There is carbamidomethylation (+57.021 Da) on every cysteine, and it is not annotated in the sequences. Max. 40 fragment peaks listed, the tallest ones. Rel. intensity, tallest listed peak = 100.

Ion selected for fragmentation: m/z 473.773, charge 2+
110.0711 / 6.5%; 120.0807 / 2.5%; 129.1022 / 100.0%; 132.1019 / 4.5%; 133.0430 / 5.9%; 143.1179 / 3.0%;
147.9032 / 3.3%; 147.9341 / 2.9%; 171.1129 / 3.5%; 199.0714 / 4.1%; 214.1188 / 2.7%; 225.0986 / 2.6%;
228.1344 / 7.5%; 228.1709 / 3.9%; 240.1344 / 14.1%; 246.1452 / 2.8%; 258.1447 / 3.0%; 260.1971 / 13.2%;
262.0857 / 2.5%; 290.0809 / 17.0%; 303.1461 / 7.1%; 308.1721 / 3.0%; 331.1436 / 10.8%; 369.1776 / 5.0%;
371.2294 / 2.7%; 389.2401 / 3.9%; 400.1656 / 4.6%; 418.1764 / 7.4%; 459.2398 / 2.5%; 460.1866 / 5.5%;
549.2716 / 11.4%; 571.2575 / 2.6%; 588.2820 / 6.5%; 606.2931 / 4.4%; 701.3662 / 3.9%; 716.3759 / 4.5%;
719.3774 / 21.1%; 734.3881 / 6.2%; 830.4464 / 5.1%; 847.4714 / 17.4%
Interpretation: VKGICEKL
Probability correct: 98%
Not ruled out: n/a
PTMs: only the fixed ones
Chemical formula: C41H75N11O12S
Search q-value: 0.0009
From protein: Probable glycerol-3-phosphate dehydrogenase 2 (gpdh-2, P34517)
Protein positions: 131-138
Residues whose order the peaks leave open: G3-I4
Annotation: 132.10: y1, 260.20: y2, 389.24: y3, 549.27: y4, 719.38: y6, 847.47: y7, 228.17: b2, 371.23: y3-H2O, 701.37: y6-H2O, 830.45: y7-NH3, 331.14: int GIC, 400.17: int CEK-H2O, 418.18: int CEK, 459.24: int KGIC, 460.19: int GICE, 133.04: immonium C(cam)

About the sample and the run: The sample under study is from Caenorhabditis elegans. The sample: strain: syp-4::ha(ie29); gfp::cosa-1(meIs8); genotype: HA-tagged SYP-4, GFP-tagged COSA-1; material: meiotic nuclei from germline; time: young adult (48 hours after L1); medium: peptone-enriched nematode growth medium with E. coli OP50; treatment: bait: anti-HA antibody (SYP-4::HA); extract: anti-HA immunoprecipitation, in-gel digestion. The peptides come from proteins digested with chymotrypsin.